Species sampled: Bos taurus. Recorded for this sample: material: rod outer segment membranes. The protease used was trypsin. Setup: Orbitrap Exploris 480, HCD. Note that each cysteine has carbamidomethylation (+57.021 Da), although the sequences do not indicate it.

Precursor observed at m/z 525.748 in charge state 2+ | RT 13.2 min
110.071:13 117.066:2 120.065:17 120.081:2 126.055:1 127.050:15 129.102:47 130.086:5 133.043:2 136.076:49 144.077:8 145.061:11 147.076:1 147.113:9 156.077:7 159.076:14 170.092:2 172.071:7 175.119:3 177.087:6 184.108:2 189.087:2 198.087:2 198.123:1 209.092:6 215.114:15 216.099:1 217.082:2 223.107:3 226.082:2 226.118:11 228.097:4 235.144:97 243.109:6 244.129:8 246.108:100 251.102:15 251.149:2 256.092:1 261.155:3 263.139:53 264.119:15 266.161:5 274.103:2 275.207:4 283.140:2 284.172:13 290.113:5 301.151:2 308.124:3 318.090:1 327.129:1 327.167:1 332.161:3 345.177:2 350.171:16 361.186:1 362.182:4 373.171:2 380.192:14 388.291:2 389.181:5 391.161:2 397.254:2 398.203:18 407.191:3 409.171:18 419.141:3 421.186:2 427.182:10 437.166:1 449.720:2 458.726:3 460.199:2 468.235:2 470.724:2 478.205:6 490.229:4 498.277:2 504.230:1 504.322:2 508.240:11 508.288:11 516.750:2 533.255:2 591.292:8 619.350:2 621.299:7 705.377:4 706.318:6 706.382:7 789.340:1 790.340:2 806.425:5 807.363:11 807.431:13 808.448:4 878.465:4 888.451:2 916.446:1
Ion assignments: 129.102 = y1-H2O+, 130.086 = y1-NH3+, 133.043 = Imm-C(cam), 147.113 = y1+, 226.118 = b2-H2O+, 244.129 = b2+, 261.155 = y2+, 327.167 = b3-H2O+, 345.177 = b3+, 421.186 = y3+, 460.199 = b4+, 468.235 = y8++, 478.205 = y4+, 591.292 = y5+, 706.318 = y6+, 790.340 = b7+, 807.363 = y7+
Candidate: DKTDLGCNK
Confidence: 90%
Chemical formula: C41H71N13O17S; Calculated monoisotopic mass: 1049.4812 Da; Intensity explained: 15%; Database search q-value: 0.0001; Source protein: Ras GTPase-activating protein 4B (RASA4B, A0A3Q1MDD9); Location: 694-702; Taxon: Bos taurus; Order not fixed by the main ion series: none